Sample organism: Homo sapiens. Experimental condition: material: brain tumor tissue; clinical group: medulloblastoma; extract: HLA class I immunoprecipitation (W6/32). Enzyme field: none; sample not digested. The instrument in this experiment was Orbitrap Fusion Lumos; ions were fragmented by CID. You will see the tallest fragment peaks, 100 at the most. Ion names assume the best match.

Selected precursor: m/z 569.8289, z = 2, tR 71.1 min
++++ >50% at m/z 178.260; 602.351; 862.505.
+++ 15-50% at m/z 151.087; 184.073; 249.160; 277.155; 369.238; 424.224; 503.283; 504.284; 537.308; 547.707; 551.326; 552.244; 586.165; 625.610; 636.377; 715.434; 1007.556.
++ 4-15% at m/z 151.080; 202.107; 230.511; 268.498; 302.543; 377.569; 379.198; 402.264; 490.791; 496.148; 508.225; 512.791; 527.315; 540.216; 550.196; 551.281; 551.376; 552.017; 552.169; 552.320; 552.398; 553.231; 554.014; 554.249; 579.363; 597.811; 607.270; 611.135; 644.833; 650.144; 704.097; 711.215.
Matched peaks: y4 at 503.283 | y5 at 602.351 | y6 at 715.434 | y7 at 862.505 | b2 at 277.155 | b3 at 424.224 | b4 at 537.308 | b5 at 636.377 | b8 at 1007.556 | b8(2+) at 504.284 | a2 at 249.160
Matches:
* YLFIVKNEL (confidence 99%)
Backbone bonds with an ion: 5 of 8
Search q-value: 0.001
Protein match: Sodium-coupled neutral amino acid symporter 1 (SLC38A1, Q9H2H9)
Protein positions: 165-173